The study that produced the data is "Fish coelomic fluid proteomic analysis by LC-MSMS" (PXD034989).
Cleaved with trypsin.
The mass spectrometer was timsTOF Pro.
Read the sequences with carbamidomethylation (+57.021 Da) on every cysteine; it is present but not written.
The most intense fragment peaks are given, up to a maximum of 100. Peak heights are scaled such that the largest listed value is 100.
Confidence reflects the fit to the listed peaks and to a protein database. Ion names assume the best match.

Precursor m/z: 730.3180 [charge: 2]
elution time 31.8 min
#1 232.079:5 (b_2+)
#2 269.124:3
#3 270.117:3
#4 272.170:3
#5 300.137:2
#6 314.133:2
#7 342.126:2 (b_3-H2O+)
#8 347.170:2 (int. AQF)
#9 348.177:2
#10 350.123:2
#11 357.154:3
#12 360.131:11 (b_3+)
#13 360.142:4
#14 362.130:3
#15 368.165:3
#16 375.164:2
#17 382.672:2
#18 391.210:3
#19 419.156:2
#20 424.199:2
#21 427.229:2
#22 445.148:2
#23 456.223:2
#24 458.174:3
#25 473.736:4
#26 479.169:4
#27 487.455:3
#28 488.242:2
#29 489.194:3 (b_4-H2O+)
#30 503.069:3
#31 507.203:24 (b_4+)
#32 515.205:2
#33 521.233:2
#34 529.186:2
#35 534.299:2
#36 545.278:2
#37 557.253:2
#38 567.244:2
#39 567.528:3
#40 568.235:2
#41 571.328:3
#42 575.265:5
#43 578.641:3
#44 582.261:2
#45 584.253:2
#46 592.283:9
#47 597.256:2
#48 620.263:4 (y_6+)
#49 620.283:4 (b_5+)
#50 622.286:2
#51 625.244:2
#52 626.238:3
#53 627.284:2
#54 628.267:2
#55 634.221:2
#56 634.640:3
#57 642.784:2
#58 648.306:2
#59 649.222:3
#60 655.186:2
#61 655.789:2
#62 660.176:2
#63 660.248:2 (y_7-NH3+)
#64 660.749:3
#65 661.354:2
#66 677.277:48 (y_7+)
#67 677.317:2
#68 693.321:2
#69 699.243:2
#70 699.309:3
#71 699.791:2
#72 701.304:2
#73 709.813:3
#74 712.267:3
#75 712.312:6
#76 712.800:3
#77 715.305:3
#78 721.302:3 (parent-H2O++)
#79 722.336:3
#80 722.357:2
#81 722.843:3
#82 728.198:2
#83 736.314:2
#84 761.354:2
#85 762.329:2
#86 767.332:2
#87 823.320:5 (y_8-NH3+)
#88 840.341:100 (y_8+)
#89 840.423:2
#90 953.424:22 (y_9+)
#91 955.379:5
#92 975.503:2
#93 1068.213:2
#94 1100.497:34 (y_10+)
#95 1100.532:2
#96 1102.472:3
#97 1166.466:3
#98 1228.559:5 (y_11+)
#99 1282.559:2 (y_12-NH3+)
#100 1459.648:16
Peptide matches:
1. CAQFIYGGCGGNR (prob. 0.99)
Mods: only the fixed ones
Theoretical neutral mass: 1458.6133 Da
Share of listed intensity explained: 54%
Bond coverage: 6 of 12
Observed mass: 1458.621 Da